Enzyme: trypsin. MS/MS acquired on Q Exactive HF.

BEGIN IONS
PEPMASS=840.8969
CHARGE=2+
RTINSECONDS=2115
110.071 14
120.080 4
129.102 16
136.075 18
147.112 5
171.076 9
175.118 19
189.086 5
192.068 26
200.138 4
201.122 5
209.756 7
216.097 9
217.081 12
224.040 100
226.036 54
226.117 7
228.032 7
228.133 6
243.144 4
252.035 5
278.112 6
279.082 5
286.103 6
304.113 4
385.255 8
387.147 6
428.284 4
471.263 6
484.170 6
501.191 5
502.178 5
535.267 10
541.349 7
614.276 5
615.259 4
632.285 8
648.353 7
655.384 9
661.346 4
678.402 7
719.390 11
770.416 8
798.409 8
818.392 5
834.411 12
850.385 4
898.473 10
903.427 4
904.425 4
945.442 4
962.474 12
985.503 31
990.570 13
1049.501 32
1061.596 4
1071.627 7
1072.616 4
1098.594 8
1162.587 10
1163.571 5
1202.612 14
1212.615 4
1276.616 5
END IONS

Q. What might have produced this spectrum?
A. TDSTNLSQDALNM(+15.99)VR
ID confidence: 99%
Lower-ranked matches: none in contention

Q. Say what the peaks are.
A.
y9 1049.501
y9-CH4SO 985.503
y1 175.118
b2 217.081
y8 962.474
y7 834.411
y6 719.390
y4 535.267
y10 1162.587
y8-CH4SO 898.473
y6-CH4SO 655.384
y7-CH4SO 770.416
y10-CH4SO 1098.594
b6 632.285
y5 648.353
y4-CH4SO 471.263
b4-H2O 387.147
b3-H2O 286.103
y11 1276.616
b6-H2O 614.276
b5-H2O 501.191
a2 189.086
b5-NH3 502.178
b3 304.113
y8-NH3 945.442
b6-NH3 615.259

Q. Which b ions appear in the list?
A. b2, b3 and b6.

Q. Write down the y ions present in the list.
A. y1, y4, y5, y6, y7, y8, y9, y10 and y11.